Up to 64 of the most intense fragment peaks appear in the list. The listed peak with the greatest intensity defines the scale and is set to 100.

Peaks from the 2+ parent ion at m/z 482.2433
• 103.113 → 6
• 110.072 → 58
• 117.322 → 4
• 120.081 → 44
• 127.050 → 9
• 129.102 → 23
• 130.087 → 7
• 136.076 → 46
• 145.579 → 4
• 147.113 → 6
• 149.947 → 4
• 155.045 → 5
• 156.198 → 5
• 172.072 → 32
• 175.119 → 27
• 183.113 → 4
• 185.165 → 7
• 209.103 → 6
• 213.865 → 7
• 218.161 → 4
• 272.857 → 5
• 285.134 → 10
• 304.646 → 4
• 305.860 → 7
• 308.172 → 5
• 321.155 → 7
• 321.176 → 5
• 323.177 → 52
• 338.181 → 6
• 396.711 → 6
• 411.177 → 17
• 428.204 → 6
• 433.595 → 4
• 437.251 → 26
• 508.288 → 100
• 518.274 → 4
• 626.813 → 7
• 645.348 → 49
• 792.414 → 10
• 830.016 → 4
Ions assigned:
H immonium: 110.07
F immonium: 120.08
Y immonium: 136.08
b2-17: 155.05
b2: 172.07
y1: 175.12
int. HA: 209.10
int. FH: 285.13
int. HAV: 308.17
y2-17: 321.16
y5^2: 323.18
y2: 338.18
y6^2: 396.71
y3: 437.25
y4: 508.29
y5: 645.35
y6: 792.41
Ranked matches:
* GNFHAVYR: near certain
Modifications: none; Molecular formula: C44H62N14O11; Mass error: -0.2 ppm; Bond coverage: 6 of 7; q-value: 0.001; Protein match: Protein S100-A8 (S100A8, P05109); Position in protein: 24-31; Species: Homo sapiens; Observed mass: 962.472 Da; Order not fixed by the main ion series: G1-N2

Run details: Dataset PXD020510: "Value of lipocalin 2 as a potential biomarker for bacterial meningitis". Organism of origin: Homo sapiens. Experimental condition: material: cerebrospinal fluid. The proteins had been digested by trypsin. These spectra were measured on Q Exactive HF.